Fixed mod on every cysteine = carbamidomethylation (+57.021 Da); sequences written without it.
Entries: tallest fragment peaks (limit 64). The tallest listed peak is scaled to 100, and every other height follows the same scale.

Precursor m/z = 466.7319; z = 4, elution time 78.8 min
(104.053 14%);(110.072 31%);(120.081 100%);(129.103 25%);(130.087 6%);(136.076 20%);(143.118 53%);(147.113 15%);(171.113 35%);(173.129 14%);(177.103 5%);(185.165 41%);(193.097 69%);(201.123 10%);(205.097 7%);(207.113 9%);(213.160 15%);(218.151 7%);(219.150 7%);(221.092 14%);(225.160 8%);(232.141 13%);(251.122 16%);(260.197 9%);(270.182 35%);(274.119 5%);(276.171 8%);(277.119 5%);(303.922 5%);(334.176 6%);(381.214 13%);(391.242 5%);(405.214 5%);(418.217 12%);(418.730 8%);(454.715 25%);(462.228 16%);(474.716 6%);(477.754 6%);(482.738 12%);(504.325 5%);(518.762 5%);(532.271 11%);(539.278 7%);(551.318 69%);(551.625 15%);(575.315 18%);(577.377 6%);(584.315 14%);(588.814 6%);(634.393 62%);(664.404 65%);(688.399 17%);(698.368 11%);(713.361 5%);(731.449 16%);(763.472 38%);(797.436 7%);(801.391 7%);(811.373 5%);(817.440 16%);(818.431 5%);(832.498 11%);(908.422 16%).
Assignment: FGSFEIFKPPDEHTGR (prob. 0.90)
Mods: none
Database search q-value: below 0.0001
Protein match: Protein adenylyltransferase SelO, mitochondrial (Selenoo, Q9DBC0)
Position in protein: 255-270
Protein's organism: Mus musculus
Fragment ions: [(232.141, "y2"), (811.373, "y7"), (908.422, "y8"), (454.715, "y8++"), (518.762, "y9++"), (713.361, "y12++"), (205.097, "b2"), (274.119, "b3-H2O"), (177.103, "a2"), (462.228, "p-H2O++++"), (110.072, "immonium H"), (120.081, "immonium F")]
Further peaks fit a co-eluting peptide: GLVLGIYAK (2+, m/z 467.29): y1 147.113, b2 171.113, y2 218.151, b3 270.182, y3 381.214, y5 551.318, y6 664.404, y7 763.472

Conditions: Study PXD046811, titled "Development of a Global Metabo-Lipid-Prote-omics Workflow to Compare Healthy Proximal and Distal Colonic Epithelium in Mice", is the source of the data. The sample comes from Mus musculus. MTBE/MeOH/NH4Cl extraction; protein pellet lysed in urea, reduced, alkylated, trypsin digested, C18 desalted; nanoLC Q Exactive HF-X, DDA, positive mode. Sample details: genotype: wild type; health: healthy. The proteins underwent trypsin digestion. Instrument used: Q Exactive HF-X. Fragmentation used: HCD.